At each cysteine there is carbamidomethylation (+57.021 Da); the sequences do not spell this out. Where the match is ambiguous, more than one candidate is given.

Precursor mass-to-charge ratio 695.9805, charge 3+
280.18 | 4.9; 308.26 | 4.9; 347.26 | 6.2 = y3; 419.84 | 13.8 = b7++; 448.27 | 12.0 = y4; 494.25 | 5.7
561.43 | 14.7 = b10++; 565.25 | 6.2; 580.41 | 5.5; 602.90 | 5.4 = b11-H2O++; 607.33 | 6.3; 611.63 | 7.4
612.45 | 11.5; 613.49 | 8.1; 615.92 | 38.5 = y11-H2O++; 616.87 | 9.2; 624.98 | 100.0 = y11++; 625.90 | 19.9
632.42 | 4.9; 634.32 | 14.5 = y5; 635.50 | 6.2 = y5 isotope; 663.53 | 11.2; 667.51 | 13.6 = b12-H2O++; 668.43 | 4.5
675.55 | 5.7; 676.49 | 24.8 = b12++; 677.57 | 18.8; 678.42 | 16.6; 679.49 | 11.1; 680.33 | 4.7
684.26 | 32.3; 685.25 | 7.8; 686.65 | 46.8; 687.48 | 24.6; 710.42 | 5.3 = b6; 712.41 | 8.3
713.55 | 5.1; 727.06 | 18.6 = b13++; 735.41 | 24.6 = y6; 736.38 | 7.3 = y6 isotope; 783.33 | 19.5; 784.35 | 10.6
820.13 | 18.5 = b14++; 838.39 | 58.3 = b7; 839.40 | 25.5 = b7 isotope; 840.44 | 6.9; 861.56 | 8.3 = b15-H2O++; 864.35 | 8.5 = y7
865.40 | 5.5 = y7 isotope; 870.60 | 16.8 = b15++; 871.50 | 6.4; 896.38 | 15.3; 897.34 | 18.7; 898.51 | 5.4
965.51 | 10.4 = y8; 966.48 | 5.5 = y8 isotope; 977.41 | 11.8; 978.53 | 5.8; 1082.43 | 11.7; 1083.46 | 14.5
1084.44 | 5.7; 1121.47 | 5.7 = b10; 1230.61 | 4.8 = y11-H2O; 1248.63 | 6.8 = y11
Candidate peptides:
1) VMHQDVQPGETETWTGDR | 99%
Modified residues: none
Molecular formula: C87H132N26O32S
Precursor mass error: -1.2 ppm
Intensity explained: 53%
Cleavages seen: 8 of 17
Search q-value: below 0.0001
Observed mass: 2084.920 Da
Residues the ladder does not order: V1-V6, P8-E10, G16-R18

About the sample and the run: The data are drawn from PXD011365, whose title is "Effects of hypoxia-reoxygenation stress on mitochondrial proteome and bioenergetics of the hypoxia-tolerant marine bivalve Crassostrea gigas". The material is from Magallana gigas. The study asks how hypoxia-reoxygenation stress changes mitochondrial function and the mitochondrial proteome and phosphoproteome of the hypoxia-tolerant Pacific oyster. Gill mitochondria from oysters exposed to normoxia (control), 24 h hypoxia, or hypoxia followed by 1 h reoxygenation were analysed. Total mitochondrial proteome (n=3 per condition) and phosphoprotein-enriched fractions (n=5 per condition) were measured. Experimental condition: material: gill mitochondria; extract: phosphoprotein-enriched mitochondrial proteins. The peptides come from proteins digested with trypsin. Fragment tolerance: 0.5 m/z.